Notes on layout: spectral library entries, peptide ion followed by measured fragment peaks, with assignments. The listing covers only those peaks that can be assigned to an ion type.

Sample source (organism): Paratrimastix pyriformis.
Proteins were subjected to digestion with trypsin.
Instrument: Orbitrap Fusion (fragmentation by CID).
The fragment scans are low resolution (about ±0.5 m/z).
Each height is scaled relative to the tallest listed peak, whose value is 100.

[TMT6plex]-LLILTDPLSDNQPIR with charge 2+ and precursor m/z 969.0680
(315.28 5.1) a_1
(343.32 16.9) b_1
(456.44 31.8) b_2
(457.50 5.5) b_2 isotope
(541.42 4.9) a_3
(569.44 34.3) b_3
(570.41 11.7) b_3 isotope
(627.37 33.4) y_5
(628.38 16.7) y_5 isotope
(682.51 22.1) b_4
(683.49 12.0) b_4 isotope
(783.42 12.0) b_5
(880.67 7.4) b_6-H2O
(898.57 82.5) b_6
(1022.53 3.8) y_9-NH3
(1039.63 100.0) y_9
(1108.88 4.6) b_8
(1154.66 7.0) y_10
(1255.73 16.3) y_11
(1310.89 13.6) b_10
(1368.85 16.3) y_12
(1481.89 6.7) y_13
(1553.11 3.7) b_12
(1554.02 3.8) b_12 isotope
(1594.96 4.2) y_14
Reliability: confident, 99%

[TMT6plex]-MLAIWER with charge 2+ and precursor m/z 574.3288
(175.16 21.6) y_1
(333.23 11.3) a_1
(361.24 28.9) b_1
(456.23 7.3) b_2-H2O
(473.24 24.3) y_3-NH3
(474.33 24.2) b_2
(490.33 12.0) y_3
(545.29 62.4) b_3
(546.40 6.7) b_3 isotope
(565.43 38.9) precursor-H2O++
(658.37 100.0) b_4
(674.33 24.8) y_5
(787.39 44.8) y_6
(844.50 45.3) b_5
(973.53 53.2) b_6
Reliability: confident, 99%

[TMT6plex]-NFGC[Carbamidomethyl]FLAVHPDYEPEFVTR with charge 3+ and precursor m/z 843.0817
(428.42 9.1) b_5++
(484.93 19.1) b_6++
(522.32 8.3) y_4
(627.00 10.9) y_10++
(695.18 6.8) y_11++
(708.31 9.4) b_4
(744.30 6.2) b_11++
(745.04 11.2) y_12++
(748.43 22.1) y_6
(749.43 10.0) y_6 isotope
(855.37 19.4) b_5
(890.32 6.7) b_13++
(968.55 10.3) b_6
(1003.94 11.8) b_15++
(1039.56 30.0) b_7
(1040.56 38.5) y_8
(1041.68 17.5) y_8 isotope
(1138.71 63.4) b_8
(1155.63 9.3) y_9
(1156.62 6.0) y_9 isotope
(1252.75 100.0) y_10
(1253.72 73.4) y_10 isotope
(1275.80 7.7) b_9
(1276.81 5.8) b_9 isotope
(1389.83 7.2) y_11
Reliability: confident, 99%

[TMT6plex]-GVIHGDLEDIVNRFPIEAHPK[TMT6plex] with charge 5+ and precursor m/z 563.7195
(237.27 15.9) y_2++
(319.00 19.5) b_4++
(341.43 24.1) y_4++
(347.34 7.2) b_5++
(376.35 10.0) y_1
(386.30 7.5) b_2
(404.96 30.3) b_6++
(461.52 14.0) b_7++
(473.35 100.0) y_2
(474.32 29.2) y_2 isotope
(499.28 31.2) b_3
(500.31 10.0) b_3 isotope
(525.98 13.2) b_8++
(550.85 94.9) y_12+++
(583.29 42.4) b_9++
(599.33 25.7) b_14+++
(632.22 18.7) y_14+++
(708.40 14.8) y_16+++
(712.45 74.4) b_17+++
(727.43 87.6) y_17+++
(736.06 27.0) b_18+++
(781.71 7.1) b_19+++
Reliability: confident, 99%

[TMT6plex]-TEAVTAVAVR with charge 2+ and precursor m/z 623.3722
(328.23 11.8) y_3-NH3
(331.35 14.3) b_1
(460.22 27.0) b_2
(531.30 36.9) b_3
(599.41 10.4) y_6-NH3
(614.36 100.0) precursor-H2O++
(616.29 14.6) y_6
(630.34 14.6) b_4
(713.29 18.0) b_5-H2O
(715.41 12.9) y_7
(784.32 10.3) b_6-H2O
(786.48 35.5) y_8
(802.43 46.2) b_6
(803.38 11.9) b_6 isotope
(901.50 42.8) b_7
(915.53 28.2) y_9
(972.51 41.3) b_8
(1071.62 17.3) b_9
Reliability: confident, 99%